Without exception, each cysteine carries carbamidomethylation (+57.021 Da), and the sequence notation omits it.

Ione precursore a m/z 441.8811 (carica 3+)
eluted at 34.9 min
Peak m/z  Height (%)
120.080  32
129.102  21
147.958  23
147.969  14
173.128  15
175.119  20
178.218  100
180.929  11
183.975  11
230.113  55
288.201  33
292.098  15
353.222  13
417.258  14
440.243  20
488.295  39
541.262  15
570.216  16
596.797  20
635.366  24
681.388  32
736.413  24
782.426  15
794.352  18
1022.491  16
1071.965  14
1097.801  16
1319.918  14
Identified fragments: immonium F = 120.080, y1 = 175.119, y2 = 417.258, y3 = 488.295, b6-H2O = 570.216, y4 = 635.366, y5 = 736.413
First choice: QGGESETFAK(+114.04)R, near certain
Modifications: a diglycine remnant of ubiquitin on K10; Chemical formula: C54H86N18O21; Theoretical neutral mass: 1322.6215 Da; Mass error: -0.0 ppm; Bonds covered: 5 of 10; Species: Homo sapiens; Stretches of unproven order: Q1-E6

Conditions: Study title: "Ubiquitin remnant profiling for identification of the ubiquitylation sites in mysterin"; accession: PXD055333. Species sampled: Homo sapiens. The study maps ubiquitylation sites in the ubiquitin ligase mysterin by ubiquitin remnant (K-ε-GG) profiling. HEK293T cells transiently expressed FLAG-tagged wild-type mysterin or its RING finger, RZ finger, ATPase, or combined mutants, or an empty mock control, each in duplicate. Experimental condition: strain: HEK293T; material: cells; genotype: mysterin wild type overexpression; extract: K-ε-GG ubiquitin remnant peptide enrichment. For digestion, trypsin was used. Spectra were acquired by HCD fragmentation; the instrument was Orbitrap Fusion Lumos.